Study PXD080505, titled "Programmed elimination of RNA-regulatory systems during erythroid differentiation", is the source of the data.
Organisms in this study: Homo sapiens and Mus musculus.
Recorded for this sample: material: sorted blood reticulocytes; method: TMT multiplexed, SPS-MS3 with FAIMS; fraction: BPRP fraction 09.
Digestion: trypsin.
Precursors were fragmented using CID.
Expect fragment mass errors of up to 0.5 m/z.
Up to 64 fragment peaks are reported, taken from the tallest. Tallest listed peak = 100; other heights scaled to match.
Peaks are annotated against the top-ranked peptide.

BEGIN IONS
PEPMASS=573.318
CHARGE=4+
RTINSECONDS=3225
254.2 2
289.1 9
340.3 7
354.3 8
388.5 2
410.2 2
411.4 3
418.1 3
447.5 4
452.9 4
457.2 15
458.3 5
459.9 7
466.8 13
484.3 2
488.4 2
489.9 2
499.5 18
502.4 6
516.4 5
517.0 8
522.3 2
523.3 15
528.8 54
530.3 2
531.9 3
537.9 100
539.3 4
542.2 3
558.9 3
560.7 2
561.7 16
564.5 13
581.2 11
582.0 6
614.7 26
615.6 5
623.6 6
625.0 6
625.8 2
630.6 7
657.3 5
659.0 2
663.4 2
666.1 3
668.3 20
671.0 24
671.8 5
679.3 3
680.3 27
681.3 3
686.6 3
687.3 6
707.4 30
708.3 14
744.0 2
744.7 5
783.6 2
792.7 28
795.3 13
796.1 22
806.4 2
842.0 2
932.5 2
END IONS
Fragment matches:
y2: 289.1
y3: 418.1
b2: 457.2
b2 isotope: 458.3
y7++: 466.8
b11+++: 499.5
y8++: 523.3
y13+++: 528.8
b12+++: 537.9
y4: 581.2
b15+++: 668.3
b10-H2O++: 671.0
y5: 680.3
y5 isotope: 681.3
b4: 707.4
b4 isotope: 708.3
y12++: 744.0
y13++: 792.7
y6: 795.3
y7: 932.5
Candidate: (tmt)-QVLHPNIITLHDVYENR
Conf.: 99%
Matched intensity: 64%
Source protein: Death-associated protein kinase 2 (Dapk2, Q8VDF3)
Organism: Mus musculus
Observed mass: 2289.243 Da